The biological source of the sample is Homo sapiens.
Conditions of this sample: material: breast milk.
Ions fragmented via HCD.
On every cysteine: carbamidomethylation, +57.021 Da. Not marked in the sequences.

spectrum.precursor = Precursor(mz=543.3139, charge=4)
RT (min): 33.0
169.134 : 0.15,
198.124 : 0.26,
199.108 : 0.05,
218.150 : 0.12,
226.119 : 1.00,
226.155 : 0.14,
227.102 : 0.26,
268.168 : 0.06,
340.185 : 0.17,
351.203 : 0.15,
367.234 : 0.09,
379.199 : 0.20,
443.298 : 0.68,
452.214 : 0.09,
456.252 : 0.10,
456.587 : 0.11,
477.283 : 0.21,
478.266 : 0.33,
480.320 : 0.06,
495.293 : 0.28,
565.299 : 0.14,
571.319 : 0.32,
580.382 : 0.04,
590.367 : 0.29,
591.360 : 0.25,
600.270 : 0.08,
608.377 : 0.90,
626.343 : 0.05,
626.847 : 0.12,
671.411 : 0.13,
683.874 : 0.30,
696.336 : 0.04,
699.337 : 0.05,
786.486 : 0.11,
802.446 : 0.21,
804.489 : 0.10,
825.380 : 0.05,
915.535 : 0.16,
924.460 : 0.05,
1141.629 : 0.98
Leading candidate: QPAVVLPVPQPEIMEVPKAK
Conf.: 0.99
Molecular formula: C100H168N24O27S
Mass error: +1.5 ppm
Backbone bonds with an ion: 10 of 19
Order not fixed by the main ion series: Q1-P2, A3-V5, P7-V8, P9-Q10, P11-E12, E15-V16, P17-K18, A19-K20
What each peak is: y2 218.150, y4 443.298, y6 671.411, y7 802.446, y8 915.535, y10 1141.629, y10++ 571.319, y12++ 683.874, y12+++ 456.252, b2 226.119, b5 495.293, b6 608.377, y11-H2O++ 626.343, b4-NH3 379.199, b5-H2O 477.283, b5-NH3 478.266, b6-H2O 590.367, b8-H2O 786.486, a2 198.124, a6 580.382, internal PE-CO 199.108, internal PK 226.155, internal PE 227.102, internal PAV 268.168, internal PEI 340.185, internal PAVV 367.234, internal PQPE 452.214, internal PAVVL 480.320, internal PQPEI 565.299, internal PEIME 600.270, internal PQPEIM 696.336, internal PEIMEV 699.337, y12+++ M+1 456.587